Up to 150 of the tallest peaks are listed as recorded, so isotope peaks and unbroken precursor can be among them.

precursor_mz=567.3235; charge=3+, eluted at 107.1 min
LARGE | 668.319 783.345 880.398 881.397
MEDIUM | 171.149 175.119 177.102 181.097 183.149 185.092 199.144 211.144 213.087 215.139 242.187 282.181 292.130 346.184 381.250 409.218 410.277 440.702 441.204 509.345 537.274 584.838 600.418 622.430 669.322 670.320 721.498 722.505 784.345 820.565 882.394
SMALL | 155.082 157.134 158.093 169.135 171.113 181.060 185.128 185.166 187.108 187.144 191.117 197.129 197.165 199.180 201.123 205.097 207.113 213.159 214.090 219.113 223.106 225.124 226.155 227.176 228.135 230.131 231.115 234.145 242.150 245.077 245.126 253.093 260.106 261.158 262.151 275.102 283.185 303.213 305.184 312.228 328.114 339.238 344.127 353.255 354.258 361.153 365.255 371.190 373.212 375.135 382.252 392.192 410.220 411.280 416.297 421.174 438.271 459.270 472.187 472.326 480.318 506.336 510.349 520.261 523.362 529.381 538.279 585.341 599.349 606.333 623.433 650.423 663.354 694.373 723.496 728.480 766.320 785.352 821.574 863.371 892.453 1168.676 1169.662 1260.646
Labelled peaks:
175.119 → y(1) +R
262.151 → y(2) +S
409.218 → y(3) +F
537.274 → y(4) +Q
668.319 → y(5) +M
783.345 → y(6) +D
880.398 → y(7) +P
440.702 → y(7)^2
1260.646 → y(11)
199.144 → b(2) +VV
312.228 → b(3) +L
721.498 → b(7)
820.565 → b(8) +V
158.093 → y(1)-NH3
245.126 → y(2)-NH3
392.192 → y(3)-NH3
766.320 → y(6)-NH3
863.371 → y(7)-NH3
171.149 → a(2)
157.134 → int LA-CO
169.135 → int VP-CO
171.113 → int AV
183.149 → int PL-CO
185.092 → int PD-CO
185.128 → int LA
185.166 → int VL-CO
197.129 → int VP
211.144 → int PL
213.087 → int PD
213.159 → int VL
226.155 → int KP
242.187 → int LK
260.106 → int MQ
282.181 → int PLA
339.238 → int LKP
344.127 → int PDM
375.135 → int DMQ
381.250 → int PLAV
410.277 → int KPLA
472.187 → int PDMQ
214.090 → int PD iso1
283.185 → int PLA iso1
382.252 → int PLAV iso1
410.220 → y(3) iso1
411.280 → int KPLA iso1
441.204 → y(7)^2 iso1
538.279 → y(4) iso1
669.322 → y(5) iso1
670.320 → y(5) iso2
722.505 → b(7) iso1
784.345 → y(6) iso1
785.352 → y(6) iso2
821.574 → b(8) iso1
881.397 → y(7) iso1
882.394 → y(7) iso2
Ranking:
- VVLKPLAVPDMQFSR: near certain
Mods: none
Elemental formula: C78H130N20O20S
Theoretical neutral mass: 1698.9491 Da
Precursor mass error: -0.3 ppm
Explained intensity: 71%
Cleavages seen: 11 of 14
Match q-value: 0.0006

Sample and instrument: The digest was prepared with trypsin. Instrument = Q Exactive.